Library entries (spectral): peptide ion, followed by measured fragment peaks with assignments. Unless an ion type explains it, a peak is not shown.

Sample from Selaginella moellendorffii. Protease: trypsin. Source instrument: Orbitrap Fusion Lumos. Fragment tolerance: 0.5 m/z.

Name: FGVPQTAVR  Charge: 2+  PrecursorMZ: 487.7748
	205.16: 67 (b2)
	304.23: 160 (b3)
	336.42: 540 (y6++)
	385.96: 110 (y7++)
	401.35: 20 (b4)
	446.45: 33 (y4)
	478.59: 352 (precursor-H2O++)
	574.49: 23 (y5)
	671.55: 999 (y6)
	672.50: 309 (y6 iso1)
	770.68: 24 (y7)
	800.56: 24 (b8)
	801.56: 13 (b8 iso1)
	827.67: 26 (y8)
Estimated confidence: 0.99

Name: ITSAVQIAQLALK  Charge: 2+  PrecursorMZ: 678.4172
	260.30: 119 (y2)
	444.41: 209 (y4 or a5)
	472.36: 208 (b5)
	555.51: 270 (y5-NH3)
	556.51: 128 (y5-NH3 iso1)
	571.67: 755 (y11++)
	572.56: 424 (y5)
	600.46: 187 (b6)
	643.60: 608 (y6)
	644.57: 284 (y6 iso1)
	669.68: 999 (precursor-H2O++)
	696.56: 122 (b7-NH3)
	713.60: 275 (b7)
	714.53: 145 (b7 iso1)
	756.67: 561 (y7)
	757.70: 267 (y7 iso1)
	784.59: 320 (b8)
	785.60: 208 (b8 iso1)
	884.79: 763 (y8)
	885.75: 533 (y8 iso1)
	983.80: 323 (y9)
	984.79: 196 (y9 iso1)
	1025.83: 112 (b10)
	1096.82: 195 (b11)
	1097.92: 130 (b11 iso1)
	1141.93: 530 (y11)
	1142.87: 307 (y11 iso1)
Estimated confidence: 0.99

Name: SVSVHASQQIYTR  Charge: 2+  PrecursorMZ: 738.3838
	439.44: 157 (y3)
	510.49: 181 (b5)
	552.66: 834 (y9++ or y4)
	581.46: 256 (b6)
	582.49: 78 (b6 iso1)
	645.68: 840 (y11++)
	668.49: 90 (b7)
	680.52: 175 (y5)
	729.75: 674 (precursor-H2O++)
	895.62: 960 (y7)
	896.72: 508 (y7 iso1)
	924.68: 110 (b9)
	966.69: 999 (y8)
	1103.83: 632 (y9)
	1200.81: 106 (b11)
Estimated confidence: 0.99

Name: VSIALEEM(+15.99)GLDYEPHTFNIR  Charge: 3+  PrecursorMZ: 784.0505
	371.24: 63 (b4)
	442.81: 111 (y7++)
	466.43: 92 (b5-H2O)
	588.98: 113 (y9++)
	646.66: 289 (y10++)
	650.32: 73 (y5)
	722.35: 426 (y18+++)
	731.60: 453 (y12++)
	742.59: 66 (b7)
	804.87: 189 (y13++)
	869.73: 622 (y14++)
	934.07: 692 (y15++)
	990.86: 999 (y16++)
	1026.38: 794 (y17++)
	1082.78: 127 (y18++)
	1176.72: 68 (y9)
Estimated confidence: 0.99